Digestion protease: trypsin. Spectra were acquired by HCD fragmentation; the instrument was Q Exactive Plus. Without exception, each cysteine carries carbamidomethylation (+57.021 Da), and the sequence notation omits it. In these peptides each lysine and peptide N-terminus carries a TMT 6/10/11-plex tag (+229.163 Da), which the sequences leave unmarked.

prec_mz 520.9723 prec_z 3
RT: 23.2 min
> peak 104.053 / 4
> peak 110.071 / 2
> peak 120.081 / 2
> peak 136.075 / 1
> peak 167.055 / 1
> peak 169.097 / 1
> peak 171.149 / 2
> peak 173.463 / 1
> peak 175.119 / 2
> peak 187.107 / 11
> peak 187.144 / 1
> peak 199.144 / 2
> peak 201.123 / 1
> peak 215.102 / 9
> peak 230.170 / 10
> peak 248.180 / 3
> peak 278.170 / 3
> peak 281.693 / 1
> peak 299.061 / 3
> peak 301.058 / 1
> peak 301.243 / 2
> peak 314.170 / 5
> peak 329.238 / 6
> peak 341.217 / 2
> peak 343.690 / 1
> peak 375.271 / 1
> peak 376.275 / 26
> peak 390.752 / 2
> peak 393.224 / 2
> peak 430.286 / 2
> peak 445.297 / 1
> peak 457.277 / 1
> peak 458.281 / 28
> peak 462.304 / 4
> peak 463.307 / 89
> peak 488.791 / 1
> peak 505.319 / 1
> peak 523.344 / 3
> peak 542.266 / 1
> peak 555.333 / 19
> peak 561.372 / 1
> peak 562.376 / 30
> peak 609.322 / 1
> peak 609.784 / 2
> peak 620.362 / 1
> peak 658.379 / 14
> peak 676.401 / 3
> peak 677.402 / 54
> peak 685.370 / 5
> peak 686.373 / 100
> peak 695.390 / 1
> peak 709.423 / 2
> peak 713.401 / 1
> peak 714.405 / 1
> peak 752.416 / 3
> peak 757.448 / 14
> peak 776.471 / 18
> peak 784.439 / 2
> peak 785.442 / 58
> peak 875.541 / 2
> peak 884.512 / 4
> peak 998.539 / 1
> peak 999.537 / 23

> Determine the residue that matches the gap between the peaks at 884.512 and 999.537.
Subtraction gives 115.025, which matches the residue mass of aspartate (D) (115.027).

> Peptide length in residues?
Number of residues: 10.

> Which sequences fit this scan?
VEPMVVDVSK 99%

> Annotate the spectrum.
[(376.275, "y(1)"), (463.307, "y(2)"), (562.376, "y(3)"), (281.693, "y(3)++"), (677.402, "y(4)"), (776.471, "y(5)"), (875.541, "y(6)"), (329.238, "b(1)"), (458.281, "b(2)"), (555.333, "b(3)"), (686.373, "b(4)"), (785.442, "b(5)"), (884.512, "b(6)"), (999.537, "b(7)"), (445.297, "y(2)-H2O"), (301.243, "a(1)"), (430.286, "a(2)"), (658.379, "a(4)"), (757.448, "a(5)"), (169.097, "VS-H2O internal"), (171.149, "VV-CO internal"), (187.107, "VS internal"), (199.144, "VV internal"), (215.102, "VD internal"), (314.170, "VVD internal"), (542.266, "PMVVD internal"), (104.053, "imm. M"), (230.170, "cleaved tag")]

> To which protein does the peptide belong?
Putative short-chain protein (CTHT_0010790, G0S0P8, Chaetomium thermophilum), residues 64 to 73.